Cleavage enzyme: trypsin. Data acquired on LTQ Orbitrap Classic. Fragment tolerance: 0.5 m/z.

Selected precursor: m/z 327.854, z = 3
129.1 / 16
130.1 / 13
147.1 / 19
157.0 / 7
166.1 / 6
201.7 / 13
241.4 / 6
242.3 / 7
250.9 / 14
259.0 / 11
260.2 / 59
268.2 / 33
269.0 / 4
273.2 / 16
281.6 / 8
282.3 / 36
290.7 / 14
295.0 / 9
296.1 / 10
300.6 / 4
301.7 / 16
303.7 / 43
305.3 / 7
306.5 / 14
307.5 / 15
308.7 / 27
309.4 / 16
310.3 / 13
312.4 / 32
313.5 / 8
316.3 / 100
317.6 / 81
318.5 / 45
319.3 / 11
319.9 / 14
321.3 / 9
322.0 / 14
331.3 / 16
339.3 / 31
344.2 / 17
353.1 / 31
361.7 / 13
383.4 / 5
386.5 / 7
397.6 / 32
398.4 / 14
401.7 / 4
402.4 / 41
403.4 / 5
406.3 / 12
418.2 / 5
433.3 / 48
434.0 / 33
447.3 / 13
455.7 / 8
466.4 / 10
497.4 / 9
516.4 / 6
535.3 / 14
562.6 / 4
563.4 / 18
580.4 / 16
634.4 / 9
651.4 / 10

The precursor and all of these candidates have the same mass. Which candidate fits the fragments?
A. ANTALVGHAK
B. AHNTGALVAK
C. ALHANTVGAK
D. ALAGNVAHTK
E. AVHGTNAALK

E fits best.

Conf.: 99%
Ions assigned: 147.1: y1, 166.1: y3(2+), 201.7: y4(2+), 242.3: y2-18, 259.0: y5(2+), 260.2: y2, 290.7: b6(2+), 309.4: y6(2+), 322.0: prec-18(3+), 331.3: y3, 361.7: b8(2+), 402.4: y4, 403.4: y4 M+1, 406.3: y8(2+), 455.7: y9(2+), 466.4: b5, 516.4: y5, 580.4: b6, 651.4: b7